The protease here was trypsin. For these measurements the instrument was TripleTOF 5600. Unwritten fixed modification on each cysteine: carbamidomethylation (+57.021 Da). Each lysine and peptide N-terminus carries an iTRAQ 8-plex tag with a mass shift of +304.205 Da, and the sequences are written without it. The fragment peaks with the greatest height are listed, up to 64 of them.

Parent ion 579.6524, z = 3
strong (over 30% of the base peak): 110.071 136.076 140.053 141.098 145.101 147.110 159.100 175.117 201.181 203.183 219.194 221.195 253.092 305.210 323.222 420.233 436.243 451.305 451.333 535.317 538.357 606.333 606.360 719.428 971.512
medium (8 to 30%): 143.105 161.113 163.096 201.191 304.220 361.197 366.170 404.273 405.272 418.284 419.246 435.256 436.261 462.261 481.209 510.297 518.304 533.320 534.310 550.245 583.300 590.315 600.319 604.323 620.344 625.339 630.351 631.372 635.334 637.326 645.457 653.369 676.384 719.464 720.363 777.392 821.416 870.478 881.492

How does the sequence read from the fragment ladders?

A precursor at m/z 579.6524 with charge 3+ means a neutral mass of 1735.935 Da.

The y series goes from the C-terminus, and its starting value is water plus a proton (19.018):
y1 451.305: +432.287 = K(+304.21)
y3 653.369: +202.064 = a gap (could be A + M, or D + S, in either order)
y5 881.492: +228.123 = a gap (could be D + L/I, or E + V, in either order)
Step from the last y ion to MH+: 855.45 = an unread stretch

Beginning at a proton (1.007), read the b ions from the N-terminus:
b1 436.261: +435.254 = M with the terminal +304.21
b2 535.317: +99.056 = V
b3 606.360: +71.043 = A
b4 719.428: +113.068 = L/I
b6 971.512: +252.084 = a gap (could be D + H, in either order)

b 719.428 plus y 881.492 differs from the neutral mass plus two protons by 137.03 = H
b 971.512 plus y 881.492 differs from the neutral mass plus two protons by 115.05 = D
b 971.512 plus y 653.369 differs from the neutral mass plus two protons by 113.07 = L/I

Partial sequence: MVALHDL[202.064 Da]K. Leu and Ile weigh the same, so both are written L.

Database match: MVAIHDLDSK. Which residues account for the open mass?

DS accounts for the 202.064 gap (calc. 202.059).
Whole peptide: calculated 1735.975 Da, measured 1735.935.

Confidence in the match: very high, 99%
Peak labels: y1 at 451.305, y2 at 538.357, y3 at 653.369, y5 at 881.492, b1 at 436.261, b2 at 535.317, b3 at 606.360, b4 at 719.428, b6 at 971.512, b8++ at 600.319, int IHD at 366.170, H immonium at 110.071, intact tag at 305.210